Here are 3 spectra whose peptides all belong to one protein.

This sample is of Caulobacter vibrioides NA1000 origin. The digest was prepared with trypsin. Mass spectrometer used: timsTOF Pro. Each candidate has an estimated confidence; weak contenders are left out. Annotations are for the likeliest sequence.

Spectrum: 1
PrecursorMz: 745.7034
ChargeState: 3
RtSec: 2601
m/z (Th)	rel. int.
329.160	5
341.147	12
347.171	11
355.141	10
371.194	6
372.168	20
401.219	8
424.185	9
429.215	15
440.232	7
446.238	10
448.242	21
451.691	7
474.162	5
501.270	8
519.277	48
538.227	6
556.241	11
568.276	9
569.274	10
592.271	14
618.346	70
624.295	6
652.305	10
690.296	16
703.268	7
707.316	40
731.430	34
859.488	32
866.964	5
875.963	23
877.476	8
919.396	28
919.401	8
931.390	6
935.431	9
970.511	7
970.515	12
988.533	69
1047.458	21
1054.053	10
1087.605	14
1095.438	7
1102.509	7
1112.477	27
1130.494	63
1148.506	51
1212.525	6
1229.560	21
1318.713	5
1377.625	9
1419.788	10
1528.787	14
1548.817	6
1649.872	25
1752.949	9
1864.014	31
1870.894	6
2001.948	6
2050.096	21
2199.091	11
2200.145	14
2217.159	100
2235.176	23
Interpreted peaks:
y4+: 448.242
y5+ +A: 519.277
y6+ +V: 618.346
y7+ +L: 731.430
y8+ +Q: 859.488
y9+ +E: 988.533
y10+ +V: 1087.605
y14+: 1528.787
b3+ +QAF: 347.171
b4+ +V: 446.238
b6+ +M[+15.9949]N: 707.316
b8+ +PD: 919.396
b9+ +Q: 1047.458
b10+ +T: 1148.506
y5-H2O+: 501.270
y9-H2O+: 970.515
b3-H2O+: 329.160
b4-NH3+: 429.215
b6-NH3+: 690.296
b10-H2O+: 1130.494
b11-H2O+: 1229.560
int. PDQ: 341.147
int. EQL: 371.194
int. M[+15.9949]NPD: 474.162
Candidates, best first:
- QAFVM[+15.9949]NPDQTVEQLVAETAK - confident
Probably mixed in: QGWLTTEGFLDKIDENLKK/3 at m/z 745.72, with b3+ 372.168, y12+ 1419.788, y13+ 1548.817, y14+ 1649.872, y16+ 1864.014, y17+ 2050.096

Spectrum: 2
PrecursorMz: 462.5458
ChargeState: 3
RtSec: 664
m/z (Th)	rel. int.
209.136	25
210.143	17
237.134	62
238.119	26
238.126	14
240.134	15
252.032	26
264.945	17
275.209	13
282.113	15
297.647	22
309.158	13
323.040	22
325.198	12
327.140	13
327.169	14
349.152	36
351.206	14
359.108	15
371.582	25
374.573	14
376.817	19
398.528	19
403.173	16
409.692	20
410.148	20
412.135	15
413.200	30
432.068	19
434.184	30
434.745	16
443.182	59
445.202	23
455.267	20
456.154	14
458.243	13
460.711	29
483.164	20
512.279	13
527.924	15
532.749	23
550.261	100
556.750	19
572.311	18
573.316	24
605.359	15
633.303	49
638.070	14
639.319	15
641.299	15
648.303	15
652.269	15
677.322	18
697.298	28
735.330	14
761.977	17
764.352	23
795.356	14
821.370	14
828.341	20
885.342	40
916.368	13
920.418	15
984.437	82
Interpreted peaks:
y2+ +KK: 275.209
y4+ +DC[+57.0215]: 550.261
y5+ +M[+15.9949]: 697.298
y5++: 349.152
y6+ +M: 828.341
y7++ +G: 443.182
y8+ +V: 984.437
y5-CH4SO+: 633.303
y7-H2O++: 434.184
b2-H2O+: 240.134
b3-H2O+: 327.169
Candidates, best first:
- EKSGVGMM[+15.9949]DC[+57.0215]KK - probable

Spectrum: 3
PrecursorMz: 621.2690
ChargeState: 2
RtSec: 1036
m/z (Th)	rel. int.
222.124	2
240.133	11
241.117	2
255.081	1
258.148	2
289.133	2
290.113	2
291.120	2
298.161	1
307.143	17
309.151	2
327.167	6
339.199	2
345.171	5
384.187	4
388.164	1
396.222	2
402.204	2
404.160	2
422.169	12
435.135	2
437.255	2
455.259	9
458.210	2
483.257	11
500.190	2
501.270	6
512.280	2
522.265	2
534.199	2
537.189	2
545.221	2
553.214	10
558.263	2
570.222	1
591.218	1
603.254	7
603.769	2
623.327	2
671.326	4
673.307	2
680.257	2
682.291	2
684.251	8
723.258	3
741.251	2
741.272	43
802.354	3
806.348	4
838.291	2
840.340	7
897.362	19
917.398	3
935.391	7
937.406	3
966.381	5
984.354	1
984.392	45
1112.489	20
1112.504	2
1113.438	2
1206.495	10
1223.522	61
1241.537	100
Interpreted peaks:
y2+ +C[+57.0215]K: 307.143
y3+ +D: 422.169
y4+ +M: 553.214
y5+ +M: 684.251
y6+ +G: 741.272
y7+ +V: 840.340
y8+ +G: 897.362
y9+ +S: 984.392
y10+ +K: 1112.489
b2+ +EK: 258.148
b5+ +SGV: 501.270
b9+: 935.391
y2-H2O+: 289.133
y2-NH3+: 290.113
y3-H2O+: 404.160
y6-H2O+: 723.258
y9-H2O+: 966.381
b2-H2O+: 240.133
b2-NH3+: 241.117
b3-H2O+: 327.167
b4-H2O+: 384.187
b5-H2O+: 483.257
b8-H2O+: 802.354
parent+: 1241.537
int. GMMD: 435.135
Candidates, best first:
- EKSGVGMMDC[+57.0215]K - confident

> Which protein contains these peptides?
Elongation factor Ts (tsf, B8GWS2).

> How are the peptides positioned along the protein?
EKSGVGMMDCK (14-24), EKSGVGMMDCKK (14-25), QAFVMNPDQTVEQLVAETAK (255-274).

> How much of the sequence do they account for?
32 of 312 residues; coverage 10%.